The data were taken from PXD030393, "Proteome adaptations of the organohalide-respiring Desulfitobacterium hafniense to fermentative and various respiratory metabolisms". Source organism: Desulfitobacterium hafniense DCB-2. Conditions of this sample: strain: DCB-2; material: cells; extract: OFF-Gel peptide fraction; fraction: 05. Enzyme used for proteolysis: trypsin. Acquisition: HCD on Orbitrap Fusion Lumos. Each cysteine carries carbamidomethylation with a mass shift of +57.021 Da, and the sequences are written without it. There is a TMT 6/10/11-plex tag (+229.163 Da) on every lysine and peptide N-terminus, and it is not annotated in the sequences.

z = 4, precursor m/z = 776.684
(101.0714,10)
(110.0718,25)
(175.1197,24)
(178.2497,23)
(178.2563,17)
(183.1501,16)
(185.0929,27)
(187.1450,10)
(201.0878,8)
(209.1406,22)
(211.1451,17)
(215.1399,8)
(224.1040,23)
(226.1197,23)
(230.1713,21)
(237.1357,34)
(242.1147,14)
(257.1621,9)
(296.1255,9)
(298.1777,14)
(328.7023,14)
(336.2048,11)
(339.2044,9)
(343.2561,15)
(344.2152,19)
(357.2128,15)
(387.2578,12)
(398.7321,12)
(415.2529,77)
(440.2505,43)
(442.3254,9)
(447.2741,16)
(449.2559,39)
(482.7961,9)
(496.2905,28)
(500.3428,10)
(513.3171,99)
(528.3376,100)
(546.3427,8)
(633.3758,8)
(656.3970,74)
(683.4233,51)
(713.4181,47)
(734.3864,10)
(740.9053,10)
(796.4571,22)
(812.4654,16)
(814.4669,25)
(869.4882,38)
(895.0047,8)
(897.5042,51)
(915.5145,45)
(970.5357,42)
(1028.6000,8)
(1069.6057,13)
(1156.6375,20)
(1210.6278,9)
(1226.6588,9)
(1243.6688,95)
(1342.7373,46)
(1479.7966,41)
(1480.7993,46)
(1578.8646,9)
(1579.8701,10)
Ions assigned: 528.3376 b3; 513.3171 y4; 1243.6688 y12; 415.2529 b2; 656.3970 b4; 897.5042 b7-H2O; 683.4233 y6; 713.4181 b5; 1342.7373 y13; 1480.7993 y14 M+1; 915.5145 b7; 970.5357 y9; 1479.7966 y14; 869.4882 y8; 237.1357 VH internal; 496.2905 y4-NH3; 185.0929 SP internal; 814.4669 b6; 110.0718 H immonium; 175.1197 y1; 226.1197 PQ internal; 796.4571 b6-H2O; 209.1406 VH-CO internal; 230.1713 tag ion; 1156.6375 y11; 344.2152 b1; 211.1451 PI internal; 447.2741 PIVH internal; 812.4654 y7; 183.1501 PI-CO internal; 298.1777 SPI internal; 1069.6057 y10; 387.2578 a2; 336.2048 VHV internal; 187.1450 TL-CO internal; 1579.8701 y15 M+1; 500.3428 a3; 101.0714 Q immonium; 339.2044 IPQ internal; 257.1621 y4++; 1578.8646 y15; 201.0878 AE internal; 895.0047 y17++; 215.1399 TL internal; 546.3427 PIVHV internal; 1028.6000 b8; 633.3758 PIVHVS internal
Hits:
1. NALQGTTLAESPIVHVSSVTGEGIPQLR	0.99
Calculated mass: 3102.6876 Da
Intensity explained: 83%
Cleavages seen: 21 of 27
Protein: Selenocysteine-specific elongation factor (Dhaf_4266, B8FUK1)
Protein positions: 134-161
Protein's organism: Desulfitobacterium hafniense
Order not fixed by the main ion series: A9-S11, P12-I13, G23-I24, P25-L27